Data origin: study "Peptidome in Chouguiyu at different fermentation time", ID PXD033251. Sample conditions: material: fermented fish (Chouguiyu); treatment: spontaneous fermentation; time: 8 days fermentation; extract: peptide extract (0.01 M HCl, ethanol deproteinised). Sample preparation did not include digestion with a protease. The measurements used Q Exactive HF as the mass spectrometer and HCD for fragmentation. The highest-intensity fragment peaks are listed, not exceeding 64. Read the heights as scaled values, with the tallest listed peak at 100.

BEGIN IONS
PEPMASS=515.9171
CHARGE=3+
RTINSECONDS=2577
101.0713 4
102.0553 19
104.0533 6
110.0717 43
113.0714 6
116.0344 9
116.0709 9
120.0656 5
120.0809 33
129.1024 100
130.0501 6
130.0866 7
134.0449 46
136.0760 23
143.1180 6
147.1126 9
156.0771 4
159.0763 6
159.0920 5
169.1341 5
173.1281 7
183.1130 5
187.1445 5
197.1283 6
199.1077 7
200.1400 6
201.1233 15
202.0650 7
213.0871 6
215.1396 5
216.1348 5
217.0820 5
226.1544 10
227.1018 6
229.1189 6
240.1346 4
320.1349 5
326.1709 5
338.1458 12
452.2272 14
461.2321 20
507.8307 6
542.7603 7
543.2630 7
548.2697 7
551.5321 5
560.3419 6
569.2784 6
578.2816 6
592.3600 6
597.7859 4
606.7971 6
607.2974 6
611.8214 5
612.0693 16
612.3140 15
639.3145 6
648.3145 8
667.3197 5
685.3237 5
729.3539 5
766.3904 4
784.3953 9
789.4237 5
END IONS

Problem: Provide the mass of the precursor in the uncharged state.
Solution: Subtract 1.00728 from the m/z and multiply the result by 3: 1544.729 Da.

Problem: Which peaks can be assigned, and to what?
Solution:
ion	m/z
y1	134.0449
b3	338.1458
b6	685.3237
b7	784.3953
b8²⁺	461.2321
b9²⁺	542.7603
b10²⁺	578.2816
b11²⁺	606.7971
y1-H2O	116.0344
b3-H2O	320.1349
b6-H2O	667.3197
b7-H2O	766.3904
b8-H2O²⁺	452.2272
b10-H2O²⁺	569.2784
b11-H2O²⁺	597.7859
b12-H2O²⁺	648.3145
a1	102.0553
int(GT)	159.0763
int(SL-CO)	173.1281
int(SL-H2O)	183.1130
int(SL)	201.1233
imm(H)	110.0717
imm(F)	120.0809
imm(Y)	136.0760
b9²⁺ M+1	543.2630
b11²⁺ M+1	607.2974

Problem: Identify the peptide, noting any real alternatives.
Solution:
1. EAHFSLVHYAGTVD - 0.99